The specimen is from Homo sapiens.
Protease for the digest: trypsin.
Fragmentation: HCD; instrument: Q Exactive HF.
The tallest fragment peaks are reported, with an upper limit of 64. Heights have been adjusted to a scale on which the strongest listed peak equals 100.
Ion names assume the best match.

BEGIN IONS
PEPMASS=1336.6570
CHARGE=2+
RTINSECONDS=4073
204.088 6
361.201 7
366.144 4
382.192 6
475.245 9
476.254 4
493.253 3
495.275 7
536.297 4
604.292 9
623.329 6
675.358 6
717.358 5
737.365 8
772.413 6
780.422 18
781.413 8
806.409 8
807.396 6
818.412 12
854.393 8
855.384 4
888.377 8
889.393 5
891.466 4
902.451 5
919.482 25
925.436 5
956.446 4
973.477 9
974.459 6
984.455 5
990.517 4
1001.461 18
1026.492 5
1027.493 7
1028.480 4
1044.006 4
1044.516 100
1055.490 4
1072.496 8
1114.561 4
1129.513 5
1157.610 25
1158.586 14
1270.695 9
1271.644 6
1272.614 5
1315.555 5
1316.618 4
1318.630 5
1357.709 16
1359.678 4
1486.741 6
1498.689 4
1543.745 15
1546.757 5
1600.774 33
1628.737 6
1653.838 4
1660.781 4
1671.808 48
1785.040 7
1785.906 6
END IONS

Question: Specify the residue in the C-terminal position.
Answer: R, arginine.

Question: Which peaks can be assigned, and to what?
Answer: 361.20: y2, 382.19: b3, 475.25: y3, 493.25: internal HLQN, 495.28: b4, 604.29: y4, 623.33: b5, 717.36: y5, 737.37: b6, 818.41: y6, 888.38: b7, 1001.46: b8, 1026.49: y8-18, 1027.49: y8-17, 1044.52: y8, 1072.50: b9, 1129.51: b10, 1157.61: y9, 1270.70: y10, 1315.56: b12, 1357.71: y11, 1486.74: y12, 1498.69: b14-17, 1543.75: y13, 1600.77: y14, 1653.84: y15-18, 1671.81: y15

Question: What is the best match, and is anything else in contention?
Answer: FPHLQNC[+47.9847]LAGGESLLPETLENWR (0.90)

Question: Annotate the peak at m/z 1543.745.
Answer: The signal at m/z 1543.745 corresponds to y13, namely the last 13 residues (GESLLPETLENWR), charge 1+.